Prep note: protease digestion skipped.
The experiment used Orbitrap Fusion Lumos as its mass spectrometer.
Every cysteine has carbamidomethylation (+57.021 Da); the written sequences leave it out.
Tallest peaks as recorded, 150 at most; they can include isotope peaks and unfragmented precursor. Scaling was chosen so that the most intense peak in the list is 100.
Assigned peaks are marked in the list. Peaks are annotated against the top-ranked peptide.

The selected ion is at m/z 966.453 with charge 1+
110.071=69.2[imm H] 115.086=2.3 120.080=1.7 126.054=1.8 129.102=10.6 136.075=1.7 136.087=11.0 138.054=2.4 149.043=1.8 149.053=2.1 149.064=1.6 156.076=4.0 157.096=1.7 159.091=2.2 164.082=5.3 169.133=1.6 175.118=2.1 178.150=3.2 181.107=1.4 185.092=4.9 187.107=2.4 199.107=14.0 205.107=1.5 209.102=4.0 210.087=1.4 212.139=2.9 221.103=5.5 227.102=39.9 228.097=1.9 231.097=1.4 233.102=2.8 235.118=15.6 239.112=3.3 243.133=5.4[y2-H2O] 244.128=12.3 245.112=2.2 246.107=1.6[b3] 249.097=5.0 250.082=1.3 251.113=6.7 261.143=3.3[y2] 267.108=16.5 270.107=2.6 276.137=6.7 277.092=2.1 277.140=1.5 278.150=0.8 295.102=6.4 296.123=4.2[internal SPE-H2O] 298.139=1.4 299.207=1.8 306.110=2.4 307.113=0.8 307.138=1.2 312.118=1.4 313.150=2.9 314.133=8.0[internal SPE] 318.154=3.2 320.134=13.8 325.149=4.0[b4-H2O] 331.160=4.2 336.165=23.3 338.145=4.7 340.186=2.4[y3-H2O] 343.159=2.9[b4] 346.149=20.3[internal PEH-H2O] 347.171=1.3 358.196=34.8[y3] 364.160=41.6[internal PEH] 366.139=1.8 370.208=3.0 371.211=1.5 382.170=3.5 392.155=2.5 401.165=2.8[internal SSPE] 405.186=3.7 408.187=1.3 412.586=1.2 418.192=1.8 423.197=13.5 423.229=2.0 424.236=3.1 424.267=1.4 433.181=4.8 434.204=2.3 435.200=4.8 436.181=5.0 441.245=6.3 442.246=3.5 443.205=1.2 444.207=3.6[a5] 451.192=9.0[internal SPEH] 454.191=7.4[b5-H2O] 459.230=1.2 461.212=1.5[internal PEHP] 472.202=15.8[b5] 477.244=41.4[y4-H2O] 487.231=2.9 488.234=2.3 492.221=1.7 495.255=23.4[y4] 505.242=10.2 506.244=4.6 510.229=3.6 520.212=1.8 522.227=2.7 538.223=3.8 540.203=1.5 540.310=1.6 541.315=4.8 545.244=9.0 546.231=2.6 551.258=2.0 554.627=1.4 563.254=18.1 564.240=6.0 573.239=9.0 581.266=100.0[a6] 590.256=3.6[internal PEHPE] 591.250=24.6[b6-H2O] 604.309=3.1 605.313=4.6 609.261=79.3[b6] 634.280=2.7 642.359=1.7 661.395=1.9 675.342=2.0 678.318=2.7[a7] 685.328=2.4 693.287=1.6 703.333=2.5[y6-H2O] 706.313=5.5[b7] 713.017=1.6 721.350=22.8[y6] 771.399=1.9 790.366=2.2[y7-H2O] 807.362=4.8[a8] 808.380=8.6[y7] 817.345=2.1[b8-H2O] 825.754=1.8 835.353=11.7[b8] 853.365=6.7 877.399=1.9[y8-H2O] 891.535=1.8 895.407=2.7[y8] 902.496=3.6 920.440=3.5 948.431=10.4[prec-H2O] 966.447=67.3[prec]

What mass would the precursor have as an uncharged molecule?
965.446 Da = 1 × (m/z − 1.00728).

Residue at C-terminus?
That is leucine or isoleucine (L/I).

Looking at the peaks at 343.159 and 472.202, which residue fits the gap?
The residue mass of glutamate (E) is 129.043, which matches the gap of 129.043.

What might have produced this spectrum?
#1 ASSPEHPEL (confidence 99%)

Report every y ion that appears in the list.
y2, y3, y4, y6, y7 and y8.

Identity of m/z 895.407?
That peak, m/z 895.407, is y8: the last 8 residues (SSPEHPEL), charge 1+.